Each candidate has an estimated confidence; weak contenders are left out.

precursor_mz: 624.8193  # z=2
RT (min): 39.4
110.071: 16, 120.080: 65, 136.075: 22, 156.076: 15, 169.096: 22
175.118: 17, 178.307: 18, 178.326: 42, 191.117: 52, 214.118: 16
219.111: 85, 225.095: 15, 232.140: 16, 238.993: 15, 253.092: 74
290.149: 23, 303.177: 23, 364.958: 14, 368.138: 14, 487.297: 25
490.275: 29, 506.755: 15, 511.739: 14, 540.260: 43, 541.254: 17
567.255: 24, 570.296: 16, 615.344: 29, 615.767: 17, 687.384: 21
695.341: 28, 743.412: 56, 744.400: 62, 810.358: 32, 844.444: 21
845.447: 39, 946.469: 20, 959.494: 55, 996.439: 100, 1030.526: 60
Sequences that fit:
- FAANTGAQ[+0.9840]AIAGR 0.95
Chemical formula: C53H85N17O18
Precursor mass error: -1.4 ppm
Matched intensity: 45%
Cleavages seen: 9 of 12
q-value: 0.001
Order not fixed by the main ion series: F1-A2, A7-Q8, A9-I10
What each peak is: 175.118 -> y1 | 232.140 -> y2 | 303.177 -> y3 | 487.297 -> y5 | 687.384 -> y7 | 744.400 -> y8 | 845.447 -> y9 | 959.494 -> y10 | 1030.526 -> y11 | 219.111 -> b2 | 290.149 -> b3 | 946.469 -> b10 | 506.755 -> y11-H2O²⁺ | 191.117 -> a2 | 120.080 -> imm. F

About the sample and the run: Species listed for the study: Yarrowia lipolytica and Rhodotorula toruloides. The sample: strain: IFO0880; material: cells; method: label-free data-dependent acquisition, Orbitrap Fusion Lumos. Proteolysis was carried out with trypsin. Fragmentation: HCD.